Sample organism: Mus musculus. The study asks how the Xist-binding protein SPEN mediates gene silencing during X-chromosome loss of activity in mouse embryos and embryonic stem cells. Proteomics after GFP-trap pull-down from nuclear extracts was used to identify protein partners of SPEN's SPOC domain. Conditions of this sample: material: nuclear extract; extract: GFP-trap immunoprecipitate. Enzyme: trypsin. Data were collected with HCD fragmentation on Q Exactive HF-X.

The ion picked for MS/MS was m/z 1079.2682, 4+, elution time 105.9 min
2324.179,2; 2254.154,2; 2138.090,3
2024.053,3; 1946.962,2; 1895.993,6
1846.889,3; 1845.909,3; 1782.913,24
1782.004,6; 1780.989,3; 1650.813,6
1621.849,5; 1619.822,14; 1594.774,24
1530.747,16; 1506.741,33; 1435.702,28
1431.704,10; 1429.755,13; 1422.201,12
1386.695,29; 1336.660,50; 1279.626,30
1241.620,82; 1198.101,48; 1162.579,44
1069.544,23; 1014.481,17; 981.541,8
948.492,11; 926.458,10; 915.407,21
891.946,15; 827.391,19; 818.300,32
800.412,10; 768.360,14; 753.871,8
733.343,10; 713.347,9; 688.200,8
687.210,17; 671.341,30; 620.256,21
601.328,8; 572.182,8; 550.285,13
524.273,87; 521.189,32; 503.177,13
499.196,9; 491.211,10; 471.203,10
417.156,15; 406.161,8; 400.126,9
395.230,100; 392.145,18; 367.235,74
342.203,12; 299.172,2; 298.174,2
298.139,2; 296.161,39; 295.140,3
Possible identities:
  [-17.0265]-QALVEFEDVLGACNAVNYAADNQIYIAGHPAFVNYSTSQK: confident
PTMs: cyclisation to pyroglutamate on the N-terminus; Error: +1.4 ppm; Source protein: Heterogeneous nuclear ribonucleoprotein L (Hnrnpl, Q8R081); Position in protein: 136-175; Order not fixed by the main ion series: Q1-L3, E7-D8, L10-V16, A20-D21, G28-H29, P30-F32, S36-K40
Ion assignments: 296.161 [b3] | 342.203 [int LVE] | 367.235 [a4] | 392.145 [int FED] | 395.230 [b4] | 406.161 [int EFE] | 521.189 [int EFED] | 524.273 [b5] | 550.285 [y5] | 671.341 [b6] | 713.347 [y6] | 753.871 [y14 2+] | 827.391 [y7] | 891.946 [y16 2+] | 915.407 [b8] | 926.458 [y8] | 948.492 [y17 2+] | 1014.481 [b9] | 1069.544 [y19 2+] | 1162.579 [y21 2+] | 1198.101 [y22 2+] | 1241.620 [y11] | 1279.626 [y23 2+] | 1336.660 [y24 2+] | 1435.702 [y13] | 1506.741 [y14] | 1619.822 [y15] | 1650.813 [y31 2+] | 1782.913 [y16] | 1895.993 [y17] | 2024.053 [y18] | 2138.090 [y19]